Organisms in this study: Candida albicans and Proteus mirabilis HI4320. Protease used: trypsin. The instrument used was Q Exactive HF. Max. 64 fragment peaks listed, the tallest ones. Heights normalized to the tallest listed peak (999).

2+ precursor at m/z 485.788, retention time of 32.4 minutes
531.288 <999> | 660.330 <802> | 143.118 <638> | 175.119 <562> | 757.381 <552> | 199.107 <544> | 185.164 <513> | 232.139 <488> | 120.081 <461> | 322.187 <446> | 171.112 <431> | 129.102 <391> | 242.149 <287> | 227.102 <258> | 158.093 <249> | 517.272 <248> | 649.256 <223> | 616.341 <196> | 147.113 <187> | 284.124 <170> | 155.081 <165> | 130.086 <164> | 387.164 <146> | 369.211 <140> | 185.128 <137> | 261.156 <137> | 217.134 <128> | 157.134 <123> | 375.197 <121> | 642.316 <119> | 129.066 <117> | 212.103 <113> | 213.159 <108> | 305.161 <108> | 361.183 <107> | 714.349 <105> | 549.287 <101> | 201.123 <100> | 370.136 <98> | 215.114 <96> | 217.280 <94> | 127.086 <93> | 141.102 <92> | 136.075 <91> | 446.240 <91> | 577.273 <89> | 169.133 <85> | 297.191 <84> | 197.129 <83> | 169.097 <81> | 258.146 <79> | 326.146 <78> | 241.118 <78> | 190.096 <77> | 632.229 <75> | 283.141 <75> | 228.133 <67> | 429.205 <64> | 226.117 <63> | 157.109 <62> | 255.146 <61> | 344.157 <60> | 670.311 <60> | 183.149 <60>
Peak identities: 147.113 [y1 +K], 261.156 [y3 +GG], 375.197 [y4 +N], 446.240 [y5 +A], 517.272 [y6 +A], 616.341 [y7 +V], 171.112 [b2 +GI], 242.149 [b3 +A], 129.102 [y1-H2O], 130.086 [y1-NH3], 429.205 [y5-NH3], 143.118 [a2]
Matches:
1. GIALVAANGGK, probability 99%
Modified residues: none
Chemical formula: C42H75N13O13
Monoisotopic mass: 969.5607 Da
Explained intensity: 23%
Backbone bonds with an ion: 8 of 10
Protein: Probable alcohol dehydrogenase (PMI0657, B4ESZ6)
Species: Proteus mirabilis
Neutral mass: 969.561 Da
Probably co-isolated: LVPEGIEGR (2+, m/z 485.27): 175.119 [y1], 213.159 [b2], 232.139 [y2], 361.183 [y3], 531.288 [y5], 660.330 [y6], 757.381 [y7]